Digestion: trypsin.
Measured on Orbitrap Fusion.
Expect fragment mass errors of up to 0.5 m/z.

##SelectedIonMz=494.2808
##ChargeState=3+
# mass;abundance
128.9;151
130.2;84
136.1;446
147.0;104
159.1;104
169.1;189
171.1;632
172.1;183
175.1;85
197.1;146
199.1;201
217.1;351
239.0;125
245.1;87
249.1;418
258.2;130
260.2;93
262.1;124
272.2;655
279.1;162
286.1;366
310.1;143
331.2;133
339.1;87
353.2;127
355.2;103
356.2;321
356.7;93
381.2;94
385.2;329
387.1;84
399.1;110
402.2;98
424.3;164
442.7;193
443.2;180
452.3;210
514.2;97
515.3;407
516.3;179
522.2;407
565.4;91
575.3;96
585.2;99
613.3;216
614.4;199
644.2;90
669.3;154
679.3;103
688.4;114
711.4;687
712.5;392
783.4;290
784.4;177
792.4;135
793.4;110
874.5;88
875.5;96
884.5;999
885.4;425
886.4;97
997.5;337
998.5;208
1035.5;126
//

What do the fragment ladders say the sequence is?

The precursor, m/z 494.2808 with charge state 3+, has neutral mass 1479.821 Da.

From the C-terminus, the y series, with water plus one proton (19.018) as its origin:
y1 175.1: +156.1 = R
y2 272.2: +97.1 = P
y3 385.2: +113.0 = L/I
y4 522.2: +137.0 = H
y5 669.3: +147.1 = F
y6 783.4: +114.1 = N
y7 884.5: +101.1 = T
y8 997.5: +113.0 = L/I
Gap between the last y ion and the whole peptide (MH+): 483.3 = an unresolved gap

From these steps alone: <gap 483.3>LTNFHLPR. Read L as L or I.

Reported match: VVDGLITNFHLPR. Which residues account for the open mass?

483.3 = VVDGL (calculated 483.269)
Whole peptide: calculated 1479.820 Da, measured 1479.821.

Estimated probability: 0.99
Identified fragments:
884.5 → y7
272.2 → y2
171.1 → a2
885.4 → y7 13C
522.2 → y4
286.1 → a3
997.5 → y8
385.2 → y3
783.4 → y6
998.5 → y8 13C
199.1 → b2
442.7 → y7^2
784.4 → y6 13C
669.3 → y5
353.2 → b4-H2O
262.1 → y6^3 or y4^2
175.1 → y1